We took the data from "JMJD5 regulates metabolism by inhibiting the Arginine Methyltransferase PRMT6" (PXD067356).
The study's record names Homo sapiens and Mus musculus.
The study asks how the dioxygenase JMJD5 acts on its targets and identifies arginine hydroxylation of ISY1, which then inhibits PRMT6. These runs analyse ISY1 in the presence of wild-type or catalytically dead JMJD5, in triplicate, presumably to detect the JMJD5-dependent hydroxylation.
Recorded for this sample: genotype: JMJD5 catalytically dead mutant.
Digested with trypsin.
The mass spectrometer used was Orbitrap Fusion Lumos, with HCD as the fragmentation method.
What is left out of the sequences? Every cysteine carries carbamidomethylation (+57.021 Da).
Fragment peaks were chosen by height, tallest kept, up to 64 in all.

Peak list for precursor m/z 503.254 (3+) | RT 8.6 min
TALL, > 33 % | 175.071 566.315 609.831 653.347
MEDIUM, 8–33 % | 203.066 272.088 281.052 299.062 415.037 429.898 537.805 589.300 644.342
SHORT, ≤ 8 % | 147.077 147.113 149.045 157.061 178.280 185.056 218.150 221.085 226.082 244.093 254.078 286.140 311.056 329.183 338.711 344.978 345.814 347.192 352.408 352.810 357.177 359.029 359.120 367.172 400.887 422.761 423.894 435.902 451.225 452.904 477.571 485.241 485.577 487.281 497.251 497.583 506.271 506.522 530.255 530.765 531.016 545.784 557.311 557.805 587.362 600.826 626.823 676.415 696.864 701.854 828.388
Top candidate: DSSSGTERTGGRLGK
ID confidence: very high, 99%
Other contenders: -
Modified residues: none
Chemical formula: C58H102N22O25
Calculated monoisotopic mass: 1506.7386 Da
Intensity explained: 64%
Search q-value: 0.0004
Taxon: Homo sapiens
Precursor neutral mass: 1506.740 Da
Residues the ladder does not order: R8-T9, G10-G14
Marked peaks: 147.113 y1, 175.071 a2, 185.056 b2-H2O, 203.066 b2, 272.088 b3-H2O, 359.120 b4-H2O, 422.761 y8^2, 435.902 y13^3, 487.281 y9^2, 497.251 precursor-H2O^3, 497.583 precursor-NH3^3, 537.805 y10^2, 557.311 y11-H2O^2, 557.805 y11-NH3^2, 566.315 y11^2, 587.362 y6, 600.826 y12-H2O^2, 609.831 y12^2, 644.342 y13-H2O^2, 653.347 y13^2, 696.864 y14^2